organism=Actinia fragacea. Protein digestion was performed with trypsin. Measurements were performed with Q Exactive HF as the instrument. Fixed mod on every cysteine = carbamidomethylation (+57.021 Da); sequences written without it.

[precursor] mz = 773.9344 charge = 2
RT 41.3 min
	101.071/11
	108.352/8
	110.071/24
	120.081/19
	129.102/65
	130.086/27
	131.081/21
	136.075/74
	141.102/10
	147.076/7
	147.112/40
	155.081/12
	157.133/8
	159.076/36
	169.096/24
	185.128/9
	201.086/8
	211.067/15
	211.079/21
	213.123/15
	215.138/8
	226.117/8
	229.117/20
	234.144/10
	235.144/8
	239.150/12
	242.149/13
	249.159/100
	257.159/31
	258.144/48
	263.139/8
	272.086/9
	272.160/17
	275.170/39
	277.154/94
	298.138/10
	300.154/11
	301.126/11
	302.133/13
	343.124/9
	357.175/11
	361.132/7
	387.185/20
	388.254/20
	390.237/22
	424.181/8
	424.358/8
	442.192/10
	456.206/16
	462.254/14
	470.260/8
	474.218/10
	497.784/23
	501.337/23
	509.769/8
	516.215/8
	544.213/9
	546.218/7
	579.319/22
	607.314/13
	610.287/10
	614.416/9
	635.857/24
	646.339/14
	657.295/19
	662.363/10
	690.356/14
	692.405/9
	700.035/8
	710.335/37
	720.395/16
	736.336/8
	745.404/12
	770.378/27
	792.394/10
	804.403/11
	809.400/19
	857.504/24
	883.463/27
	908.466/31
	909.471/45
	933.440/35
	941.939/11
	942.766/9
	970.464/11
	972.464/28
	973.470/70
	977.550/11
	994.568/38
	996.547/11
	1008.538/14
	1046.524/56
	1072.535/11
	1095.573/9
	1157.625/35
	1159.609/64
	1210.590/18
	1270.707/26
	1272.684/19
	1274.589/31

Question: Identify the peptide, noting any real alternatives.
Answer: YIIYHNEILIQK
Posterior probability: 99%

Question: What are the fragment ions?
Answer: 101.071 [Imm-Q]; 110.071 [Imm-H]; 129.102 [y(1)-H2O]; 130.086 [y(1)-NH3]; 136.075 [Imm-Y]; 147.112 [y(1)]; 242.149 [internal-IQ]; 249.159 [a(2)]; 257.159 [y(2)-H2O]; 258.144 [y(2)-NH3]; 275.170 [y(2)]; 277.154 [b(2)]; 301.126 [internal-YH]; 357.175 [internal-NEI]; 388.254 [y(3)]; 390.237 [b(3)]; 470.260 [internal-NEIL]; 497.784 [y(8)++]; 501.337 [y(4)]; 544.213 [internal-YHNE]; 579.319 [y(9)++]; 614.416 [y(5)]; 635.857 [y(10)++]; 662.363 [a(5)]; 690.356 [b(5)]; 692.405 [y(11)++]; 804.403 [b(6)]; 857.504 [y(7)]; 933.440 [b(7)]; 994.568 [y(8)]; 1046.524 [b(8)]; 1157.625 [y(9)]; 1159.609 [b(9)]; 1270.707 [y(10)]; 1272.684 [b(10)]

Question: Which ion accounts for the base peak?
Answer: That peak, m/z 249.159, is a(2): the first 2 residues (YI), charge 1+, minus CO.